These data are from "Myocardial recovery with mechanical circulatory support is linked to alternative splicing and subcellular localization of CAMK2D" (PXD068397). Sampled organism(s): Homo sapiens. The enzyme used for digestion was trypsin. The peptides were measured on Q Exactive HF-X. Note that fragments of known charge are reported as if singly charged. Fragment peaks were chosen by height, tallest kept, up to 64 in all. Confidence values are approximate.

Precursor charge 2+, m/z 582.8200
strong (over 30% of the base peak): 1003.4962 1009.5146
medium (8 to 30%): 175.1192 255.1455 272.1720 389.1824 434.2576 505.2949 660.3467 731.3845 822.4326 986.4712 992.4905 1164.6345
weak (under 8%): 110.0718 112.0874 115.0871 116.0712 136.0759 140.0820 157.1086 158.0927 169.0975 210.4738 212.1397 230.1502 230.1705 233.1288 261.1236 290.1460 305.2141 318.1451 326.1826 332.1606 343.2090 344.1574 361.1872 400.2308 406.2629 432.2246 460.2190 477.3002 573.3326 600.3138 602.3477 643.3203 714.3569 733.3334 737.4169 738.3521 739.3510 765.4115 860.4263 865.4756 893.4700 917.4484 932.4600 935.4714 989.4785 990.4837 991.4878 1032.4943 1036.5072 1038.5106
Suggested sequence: [TMTpro]-EAPYGAPR (99%)
PTMs: a TMTpro tag on the N-terminus | Calculated monoisotopic mass: 1163.6260 Da | Mass error: -0.4 ppm | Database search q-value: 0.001 | Protein match: Latent-transforming growth factor beta-binding protein 4 (LTBP4, Q8N2S1)
Identified fragments: 175.1192: y1, 272.1720: y2, 343.2090: y3, 400.2308: y4, 660.3467: y6, 731.3845: y7, 434.2576: b1, 505.2949: b2, 602.3477: b3, 765.4115: b4, 822.4326: b5, 893.4700: b6, 157.1086: y1-H2O, 158.0927: y1-NH3, 255.1455: y2-NH3, 326.1826: y3-NH3, 643.3203: y6-NH3, 714.3569: y7-NH3, 406.2629: a1, 477.3002: a2, 737.4169: a4, 865.4756: a6, 1164.6345: precursor, 318.1451: internal PYG, 332.1606: internal APY, 389.1824: internal APYG, 112.0874: imm R-NH3, 136.0759: imm Y, 305.2141: intact tag